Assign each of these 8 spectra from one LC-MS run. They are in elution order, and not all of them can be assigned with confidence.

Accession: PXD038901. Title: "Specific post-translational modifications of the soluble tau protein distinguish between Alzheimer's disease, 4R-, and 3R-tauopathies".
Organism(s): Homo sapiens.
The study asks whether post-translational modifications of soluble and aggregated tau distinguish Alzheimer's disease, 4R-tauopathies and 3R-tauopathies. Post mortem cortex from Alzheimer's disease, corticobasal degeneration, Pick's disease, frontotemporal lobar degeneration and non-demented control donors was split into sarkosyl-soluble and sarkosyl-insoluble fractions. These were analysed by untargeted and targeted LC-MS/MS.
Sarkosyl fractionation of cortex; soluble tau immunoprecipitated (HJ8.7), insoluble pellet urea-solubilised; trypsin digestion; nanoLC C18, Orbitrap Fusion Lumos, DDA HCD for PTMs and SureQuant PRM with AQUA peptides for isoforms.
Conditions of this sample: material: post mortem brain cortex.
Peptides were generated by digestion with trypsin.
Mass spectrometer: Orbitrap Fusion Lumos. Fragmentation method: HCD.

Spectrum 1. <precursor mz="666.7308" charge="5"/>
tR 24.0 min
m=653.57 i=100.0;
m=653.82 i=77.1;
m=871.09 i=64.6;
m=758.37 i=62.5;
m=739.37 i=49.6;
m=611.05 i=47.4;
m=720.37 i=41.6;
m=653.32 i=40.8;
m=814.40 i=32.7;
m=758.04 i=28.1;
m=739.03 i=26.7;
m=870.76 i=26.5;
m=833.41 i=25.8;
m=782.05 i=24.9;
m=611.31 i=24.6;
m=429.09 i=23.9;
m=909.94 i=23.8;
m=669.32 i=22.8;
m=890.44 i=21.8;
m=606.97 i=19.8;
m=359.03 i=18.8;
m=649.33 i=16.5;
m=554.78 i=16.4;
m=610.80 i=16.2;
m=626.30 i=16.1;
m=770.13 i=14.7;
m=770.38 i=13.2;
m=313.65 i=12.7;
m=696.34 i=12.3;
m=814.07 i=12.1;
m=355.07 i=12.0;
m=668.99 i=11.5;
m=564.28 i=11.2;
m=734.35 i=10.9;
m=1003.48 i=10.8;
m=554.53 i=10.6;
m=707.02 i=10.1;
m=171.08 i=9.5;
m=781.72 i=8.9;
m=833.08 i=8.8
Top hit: VGPP[+15.9949]GPAGAP[+15.9949]GPAGPLGEP[+15.9949]GKEGPP[+15.9949]GLRGDP[+15.9949]GSHGR
Assignment confidence: outside chance
Lower-ranked matches: VGPP[+15.9949]GPAGAP[+15.9949]GPAGPLGEP[+15.9949]GKEGP[+15.9949]PGLRGDP[+15.9949]GSHGR [outside chance]
The site of the modification is ambiguous.
Peak assignments (top candidate): 626.30 is y(6); 313.65 is y(6) 2+; 696.34 is y(14) 2+; 909.94 is y(18) 2+; 606.97 is y(18) 3+; 668.99 is y(20) 3+; 739.03 is y(22) 3+; 758.04 is y(23) 3+; 781.72 is y(24) 3+; 814.07 is y(25) 3+; 833.08 is y(26) 3+; 870.76 is y(27) 3+; 649.33 is b(8); 720.37 is b(9); 833.41 is b(10); 890.44 is b(11); 669.32 is y(20) 3+ isotope; 739.37 is y(22) 3+ isotope; 758.37 is y(23) 3+ isotope; 814.40 is y(25) 3+ isotope; 871.09 is y(27) 3+ isotope

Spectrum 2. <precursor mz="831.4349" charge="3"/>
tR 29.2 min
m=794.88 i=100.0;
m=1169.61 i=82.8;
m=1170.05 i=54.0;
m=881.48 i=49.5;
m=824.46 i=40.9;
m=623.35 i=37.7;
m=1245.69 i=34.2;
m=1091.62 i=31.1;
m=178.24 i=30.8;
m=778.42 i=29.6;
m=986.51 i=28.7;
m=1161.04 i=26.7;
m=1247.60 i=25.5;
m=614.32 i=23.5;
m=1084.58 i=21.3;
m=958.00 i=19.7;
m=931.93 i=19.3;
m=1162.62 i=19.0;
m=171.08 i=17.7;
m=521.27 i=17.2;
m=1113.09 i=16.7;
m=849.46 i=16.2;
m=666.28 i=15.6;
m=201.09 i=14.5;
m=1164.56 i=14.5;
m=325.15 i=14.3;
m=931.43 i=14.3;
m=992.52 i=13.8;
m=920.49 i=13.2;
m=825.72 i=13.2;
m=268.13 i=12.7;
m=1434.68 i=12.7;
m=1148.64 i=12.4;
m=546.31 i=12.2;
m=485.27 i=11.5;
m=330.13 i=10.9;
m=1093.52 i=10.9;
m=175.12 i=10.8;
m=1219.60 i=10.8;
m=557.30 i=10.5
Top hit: GPP[+15.9949]GPVGPSGKEGNPGPLGPIGP[+15.9949]P[+15.9949]GVR
Assignment confidence: favoured
Lower-ranked matches: GP[+15.9949]PGPVGPSGKEGNPGPLGPIGP[+15.9949]P[+15.9949]GVR [outside chance]
The site of the modification is ambiguous.
Peak assignments (top candidate): 175.12 is y(1); 557.30 is y(5); 614.32 is y(6); 824.46 is y(8); 881.48 is y(9); 1091.62 is y(11); 546.31 is y(11) 2+; 1148.64 is y(12); 1245.69 is y(13); 623.35 is y(13) 2+; 958.00 is y(20) 2+; 986.51 is y(21) 2+; 1084.58 is y(23) 2+; 1113.09 is y(24) 2+; 1169.61 is y(25) 2+; 268.13 is b(3); 325.15 is b(4); 521.27 is b(6); 1247.60 is b(14); 171.08 is int(P[+15.9949]G)

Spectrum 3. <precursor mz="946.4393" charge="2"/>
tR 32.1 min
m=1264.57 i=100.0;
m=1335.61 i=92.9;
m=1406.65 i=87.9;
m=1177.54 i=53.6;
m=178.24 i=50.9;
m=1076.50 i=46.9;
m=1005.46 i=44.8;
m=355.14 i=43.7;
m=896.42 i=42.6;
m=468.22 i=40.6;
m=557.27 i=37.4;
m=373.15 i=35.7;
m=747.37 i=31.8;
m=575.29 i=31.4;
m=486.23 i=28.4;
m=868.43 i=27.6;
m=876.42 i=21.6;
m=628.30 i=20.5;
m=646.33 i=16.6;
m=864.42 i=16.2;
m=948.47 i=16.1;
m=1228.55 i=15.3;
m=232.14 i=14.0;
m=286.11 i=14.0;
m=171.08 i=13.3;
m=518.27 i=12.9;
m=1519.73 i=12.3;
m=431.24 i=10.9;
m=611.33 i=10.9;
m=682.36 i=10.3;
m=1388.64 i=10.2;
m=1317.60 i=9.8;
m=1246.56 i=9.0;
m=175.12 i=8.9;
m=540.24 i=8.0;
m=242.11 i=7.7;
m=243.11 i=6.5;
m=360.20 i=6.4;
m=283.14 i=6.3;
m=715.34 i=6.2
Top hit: [+43.0058]-AGNSLAASTAEETAGSAQGR
Assignment confidence: probable
PTMs: carbamylation on the N-terminus | Matched intensity: 81% | Bond coverage: 17 of 19 | Source protein: Laminin subunit beta-2 (LAMB2, P55268) | Protein positions: 1675-1694 | Species: Homo sapiens
Peak assignments: 175.12 is y(1); 232.14 is y(2); 360.20 is y(3); 431.24 is y(4); 518.27 is y(5); 575.29 is y(6); 646.33 is y(7); 747.37 is y(8); 876.42 is y(9); 1005.46 is y(10); 1076.50 is y(11); 1177.54 is y(12); 1264.57 is y(13); 1335.61 is y(14); 1406.65 is y(15); 1519.73 is y(16); 286.11 is b(3); 373.15 is b(4); 486.23 is b(5); 557.27 is b(6); 628.30 is b(7); 715.34 is b(8); 1246.56 is b(13); 1317.60 is b(14); 1388.64 is y(15)-H2O; 355.14 is b(4)-H2O; 468.22 is b(5)-H2O; 540.24 is b(6)-NH3; 1228.55 is b(13)-H2O

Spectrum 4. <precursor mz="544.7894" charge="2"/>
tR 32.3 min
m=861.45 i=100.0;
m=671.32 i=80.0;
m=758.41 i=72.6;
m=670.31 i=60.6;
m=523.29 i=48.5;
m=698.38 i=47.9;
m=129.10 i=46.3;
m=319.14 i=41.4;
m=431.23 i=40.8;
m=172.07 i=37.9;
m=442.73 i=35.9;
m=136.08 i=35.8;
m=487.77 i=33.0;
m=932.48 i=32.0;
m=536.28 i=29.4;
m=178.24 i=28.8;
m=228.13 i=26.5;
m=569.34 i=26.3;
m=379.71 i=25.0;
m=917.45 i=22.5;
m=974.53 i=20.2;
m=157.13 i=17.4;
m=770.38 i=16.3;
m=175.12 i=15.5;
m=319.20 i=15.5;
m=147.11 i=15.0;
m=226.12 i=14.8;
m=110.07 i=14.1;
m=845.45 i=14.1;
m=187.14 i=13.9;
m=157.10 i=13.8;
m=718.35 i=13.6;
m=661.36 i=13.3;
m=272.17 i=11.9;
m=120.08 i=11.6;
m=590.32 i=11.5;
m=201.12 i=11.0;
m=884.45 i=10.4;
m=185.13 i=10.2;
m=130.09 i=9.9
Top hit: [+43.0058]-ALYEHLTAK
Assignment confidence: probable
PTMs: carbamylation on the N-terminus | Matched intensity: 43% | Bond coverage: 6 of 8 | Source protein: Leucine-rich PPR motif-containing protein, mitochondrial (LRPPRC, P42704) | Protein positions: 1339-1347 | Species: Homo sapiens
Peak assignments: 147.11 is y(1); 319.20 is y(3); 569.34 is y(5); 698.38 is y(6); 861.45 is y(7); 431.23 is y(7) 2+; 974.53 is y(8); 487.77 is y(8) 2+; 228.13 is b(2); 770.38 is b(6); 129.10 is y(1)-H2O; 130.09 is y(1)-NH3; 201.12 is y(2)-NH3; 536.28 is precursor-NH3 2+; 110.07 is immonium H; 136.08 is immonium Y

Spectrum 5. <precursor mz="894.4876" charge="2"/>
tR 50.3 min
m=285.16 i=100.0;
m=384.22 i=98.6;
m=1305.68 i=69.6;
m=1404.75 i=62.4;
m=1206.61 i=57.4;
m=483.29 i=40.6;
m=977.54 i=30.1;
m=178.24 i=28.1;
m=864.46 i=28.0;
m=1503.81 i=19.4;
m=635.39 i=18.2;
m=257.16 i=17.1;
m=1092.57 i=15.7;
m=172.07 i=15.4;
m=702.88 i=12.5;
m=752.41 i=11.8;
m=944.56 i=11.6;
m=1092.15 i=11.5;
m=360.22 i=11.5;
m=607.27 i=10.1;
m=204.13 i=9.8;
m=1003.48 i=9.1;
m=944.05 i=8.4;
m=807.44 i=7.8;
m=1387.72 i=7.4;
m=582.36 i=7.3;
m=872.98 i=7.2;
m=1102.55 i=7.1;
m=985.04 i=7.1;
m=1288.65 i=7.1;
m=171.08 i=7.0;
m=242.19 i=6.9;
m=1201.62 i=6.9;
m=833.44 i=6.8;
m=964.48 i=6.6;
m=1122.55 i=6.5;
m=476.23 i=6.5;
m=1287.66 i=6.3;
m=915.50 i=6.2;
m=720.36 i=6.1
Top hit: [+43.0058]-GALVVVNDLGGDFKGVGK
Assignment confidence: probable
PTMs: carbamylation on the N-terminus | Matched intensity: 80% | Bond coverage: 12 of 17 | Source protein: Peroxisomal multifunctional enzyme type 2 (HSD17B4, P51659) | Protein positions: 33-50 | Species: Homo sapiens
Peak assignments: 204.13 is y(2); 360.22 is y(4); 635.39 is y(6); 807.44 is y(8); 864.46 is y(9); 977.54 is y(10); 1092.57 is y(11); 1206.61 is y(12); 1305.68 is y(13); 1404.75 is y(14); 702.88 is y(14) 2+; 1503.81 is y(15); 752.41 is y(15) 2+; 172.07 is b(2); 285.16 is b(3); 384.22 is b(4); 483.29 is b(5); 582.36 is b(6); 1287.66 is y(13)-H2O; 1288.65 is y(13)-NH3; 1387.72 is y(14)-NH3; 257.16 is a(3)

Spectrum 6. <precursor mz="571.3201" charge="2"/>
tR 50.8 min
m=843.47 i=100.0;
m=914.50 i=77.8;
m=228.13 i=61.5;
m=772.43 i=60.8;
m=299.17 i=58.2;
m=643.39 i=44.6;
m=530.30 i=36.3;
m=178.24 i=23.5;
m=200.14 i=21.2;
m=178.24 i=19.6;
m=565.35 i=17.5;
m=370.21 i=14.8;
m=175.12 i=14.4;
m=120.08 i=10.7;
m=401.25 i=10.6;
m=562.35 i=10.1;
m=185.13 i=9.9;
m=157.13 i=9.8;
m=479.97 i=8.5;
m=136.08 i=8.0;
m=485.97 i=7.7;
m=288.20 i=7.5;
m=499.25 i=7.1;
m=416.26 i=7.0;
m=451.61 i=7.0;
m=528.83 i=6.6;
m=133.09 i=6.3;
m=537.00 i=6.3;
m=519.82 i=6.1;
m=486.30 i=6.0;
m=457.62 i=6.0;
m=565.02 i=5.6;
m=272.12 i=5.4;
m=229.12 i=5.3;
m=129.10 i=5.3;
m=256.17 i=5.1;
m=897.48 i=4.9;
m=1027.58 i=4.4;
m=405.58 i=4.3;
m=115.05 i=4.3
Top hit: [+43.0058]-ALAAELNQLR
Assignment confidence: probable
PTMs: carbamylation on the N-terminus | Matched intensity: 75% | Bond coverage: 9 of 9 | Source protein: Glial fibrillary acidic protein (GFAP, P14136) | Protein positions: 96-105 | Species: Homo sapiens
Peak assignments: 175.12 is y(1); 288.20 is y(2); 416.26 is y(3); 530.30 is y(4); 643.39 is y(5); 772.43 is y(6); 843.47 is y(7); 914.50 is y(8); 1027.58 is y(9); 115.05 is b(1); 228.13 is b(2); 299.17 is b(3); 370.21 is b(4); 499.25 is b(5); 897.48 is y(8)-NH3; 200.14 is a(2); 157.13 is int(LA-CO); 185.13 is int(LA); 256.17 is int(LAA); 272.12 is int(AAE)

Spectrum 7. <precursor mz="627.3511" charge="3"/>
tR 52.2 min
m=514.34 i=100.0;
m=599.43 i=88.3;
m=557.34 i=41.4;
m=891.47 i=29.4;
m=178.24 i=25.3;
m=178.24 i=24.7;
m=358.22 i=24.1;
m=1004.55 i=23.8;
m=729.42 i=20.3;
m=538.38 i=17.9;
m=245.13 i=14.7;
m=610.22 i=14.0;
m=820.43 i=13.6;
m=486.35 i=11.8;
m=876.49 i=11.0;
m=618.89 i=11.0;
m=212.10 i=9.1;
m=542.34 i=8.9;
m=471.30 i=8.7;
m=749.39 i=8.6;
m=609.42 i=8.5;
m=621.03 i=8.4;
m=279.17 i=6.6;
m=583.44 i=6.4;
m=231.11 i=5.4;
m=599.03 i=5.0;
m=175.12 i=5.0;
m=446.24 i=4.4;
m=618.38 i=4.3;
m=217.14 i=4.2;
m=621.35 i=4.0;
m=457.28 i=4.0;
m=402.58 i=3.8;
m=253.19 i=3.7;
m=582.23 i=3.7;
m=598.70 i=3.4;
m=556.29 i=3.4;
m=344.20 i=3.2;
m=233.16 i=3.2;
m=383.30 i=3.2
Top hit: [+43.0058]-VLAEHGVAALFTAPTAIR
Assignment confidence: outside chance
Peak assignments: 175.12 is y(1); 557.34 is y(5); 279.17 is y(5) 2+; 729.42 is y(7); 876.49 is y(8); 749.39 is b(7); 820.43 is b(8); 891.47 is b(9); 446.24 is b(9) 2+; 1004.55 is b(10); 621.35 is precursor-H2O 3+

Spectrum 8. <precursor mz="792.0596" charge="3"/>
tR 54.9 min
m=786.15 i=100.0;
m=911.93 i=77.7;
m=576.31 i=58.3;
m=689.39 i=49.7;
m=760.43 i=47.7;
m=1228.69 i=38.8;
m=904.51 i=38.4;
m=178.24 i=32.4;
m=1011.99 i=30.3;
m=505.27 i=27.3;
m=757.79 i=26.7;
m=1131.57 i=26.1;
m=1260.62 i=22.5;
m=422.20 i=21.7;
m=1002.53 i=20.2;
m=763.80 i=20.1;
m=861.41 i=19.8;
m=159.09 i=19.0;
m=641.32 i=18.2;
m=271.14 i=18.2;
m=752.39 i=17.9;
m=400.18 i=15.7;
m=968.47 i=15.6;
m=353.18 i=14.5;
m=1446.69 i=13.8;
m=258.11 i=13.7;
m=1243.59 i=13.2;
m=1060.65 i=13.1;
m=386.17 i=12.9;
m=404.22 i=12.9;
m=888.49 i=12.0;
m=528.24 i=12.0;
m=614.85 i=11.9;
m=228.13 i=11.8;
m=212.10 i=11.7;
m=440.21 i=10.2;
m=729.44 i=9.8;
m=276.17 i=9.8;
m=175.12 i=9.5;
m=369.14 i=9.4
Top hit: [+43.0058]-VQEQLSSLWEENQALATQTR
Assignment confidence: probable
PTMs: carbamylation on the N-terminus | Matched intensity: 45% | Bond coverage: 16 of 19 | Source protein: Laminin subunit alpha-5 (LAMA5, O15230) | Protein positions: 2352-2371 | Species: Homo sapiens
Peak assignments: 175.12 is y(1); 276.17 is y(2); 404.22 is y(3); 505.27 is y(4); 576.31 is y(5); 689.39 is y(6); 760.43 is y(7); 888.49 is y(8); 1002.53 is y(9); 1131.57 is y(10); 1260.62 is y(11); 1446.69 is y(12); 271.14 is b(2); 400.18 is b(3); 528.24 is b(4); 641.32 is b(5); 1243.59 is b(10); 258.11 is int(QE); 386.17 is int(QEQ); 159.09 is immonium W